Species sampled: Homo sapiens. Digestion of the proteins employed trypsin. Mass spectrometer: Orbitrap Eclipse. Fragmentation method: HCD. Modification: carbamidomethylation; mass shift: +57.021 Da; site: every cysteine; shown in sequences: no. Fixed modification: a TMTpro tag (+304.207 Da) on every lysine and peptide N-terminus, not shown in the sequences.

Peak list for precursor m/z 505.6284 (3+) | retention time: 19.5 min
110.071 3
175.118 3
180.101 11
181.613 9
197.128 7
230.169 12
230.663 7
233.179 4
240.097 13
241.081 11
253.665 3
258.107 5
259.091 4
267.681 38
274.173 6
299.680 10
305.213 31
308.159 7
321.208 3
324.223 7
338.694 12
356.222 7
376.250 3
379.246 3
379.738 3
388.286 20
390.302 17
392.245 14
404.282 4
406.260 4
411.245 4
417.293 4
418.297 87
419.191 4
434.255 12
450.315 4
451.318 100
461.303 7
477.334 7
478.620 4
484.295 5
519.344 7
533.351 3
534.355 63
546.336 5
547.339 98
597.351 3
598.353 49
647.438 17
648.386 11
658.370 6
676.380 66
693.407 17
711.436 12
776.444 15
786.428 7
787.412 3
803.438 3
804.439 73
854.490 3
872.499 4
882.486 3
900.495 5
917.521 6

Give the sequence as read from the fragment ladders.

Neutral mass 1513.863 Da (precursor m/z 505.6284, 3+).

We read the y series from the C-terminus, starting from water plus a proton (19.018):
y1 451.318: +432.300 = K(+304.21)
y2 598.353: +147.035 = M(+15.99)
y3 711.436: +113.083 = L/I
Last y ion to MH+: 803.43 = a gap, left open

Here is the b series, read from the N-terminus and starting from a proton (1.007):
b1 418.297: +417.290 = L/I with the terminal +304.21
b2 547.339: +129.042 = E
b3 676.380: +129.041 = E
b4 804.439: +128.059 = Q
b5 917.521: +113.082 = L/I
From the last b ion to the whole peptide (MH+ - H2O): 579.34 = a gap, perhaps K(+304.21) + M(+15.99)

Assigned peptide LEEQLM[+15.9949]K, theoretical mass 1513.867 Da. The mass differences alone cannot distinguish L from I.

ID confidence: 0.99
Fragment assignments:
mz,ion
451.318,y1+
598.353,y2+
299.680,y2++
711.436,y3+
356.222,y3++
418.297,b1+
547.339,b2+
676.380,b3+
804.439,b4+
917.521,b5+
534.355,y2-CH4SO+
267.681,y2-CH4SO++
647.438,y3-CH4SO+
324.223,y3-CH4SO++
658.370,b3-H2O+
786.428,b4-H2O+
787.412,b4-NH3+
900.495,b5-NH3+
390.302,a1+
519.344,a2+
648.386,a3+
776.444,a4+
484.295,precursor-CH4SO+++
240.097,internal-EQ-H2O
241.081,internal-EE-H2O
258.107,internal-EQ
259.091,internal-EE
305.213,whole tag